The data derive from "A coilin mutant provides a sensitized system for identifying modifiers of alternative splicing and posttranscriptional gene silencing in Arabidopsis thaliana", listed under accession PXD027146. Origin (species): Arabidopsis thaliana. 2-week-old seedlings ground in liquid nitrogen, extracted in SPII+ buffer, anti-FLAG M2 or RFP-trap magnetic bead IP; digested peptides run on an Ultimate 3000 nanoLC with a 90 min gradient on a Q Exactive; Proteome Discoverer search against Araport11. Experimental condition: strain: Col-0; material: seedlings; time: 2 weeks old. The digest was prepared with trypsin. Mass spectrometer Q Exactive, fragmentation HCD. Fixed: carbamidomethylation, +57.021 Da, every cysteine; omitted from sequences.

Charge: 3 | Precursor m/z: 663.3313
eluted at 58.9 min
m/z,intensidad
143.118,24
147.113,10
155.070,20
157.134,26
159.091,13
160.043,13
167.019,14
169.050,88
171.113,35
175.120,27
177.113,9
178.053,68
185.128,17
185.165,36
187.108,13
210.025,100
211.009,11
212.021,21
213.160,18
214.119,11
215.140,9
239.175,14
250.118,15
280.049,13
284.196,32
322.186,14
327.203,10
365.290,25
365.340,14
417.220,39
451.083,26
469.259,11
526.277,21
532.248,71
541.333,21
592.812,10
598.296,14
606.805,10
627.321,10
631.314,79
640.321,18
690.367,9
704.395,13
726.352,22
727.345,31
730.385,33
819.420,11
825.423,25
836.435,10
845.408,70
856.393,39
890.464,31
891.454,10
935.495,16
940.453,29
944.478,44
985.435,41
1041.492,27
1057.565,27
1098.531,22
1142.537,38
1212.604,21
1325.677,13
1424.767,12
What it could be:
  KADLLYN[Deamidated]AIEESNGFFR - 0.99
PTMs: deamidation on N7; Elemental formula: C90H134N22O29; Precursor mass error: +1.7 ppm; Backbone bonds with an ion: 12 of 16; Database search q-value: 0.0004; Order not shown by the fragments: K1-L5
Fragment matches: b11++ = 631.314 | y8 = 985.435 | y7 = 856.393 | y6 = 727.345 | b8 = 890.464 | y1 = 175.120 | y9 = 1098.531 | y4 = 526.277 | b5 = 541.333 | y5 = 640.321 | y2 = 322.186 | b6 = 704.395 | y3 = 469.259 | b7 = 819.420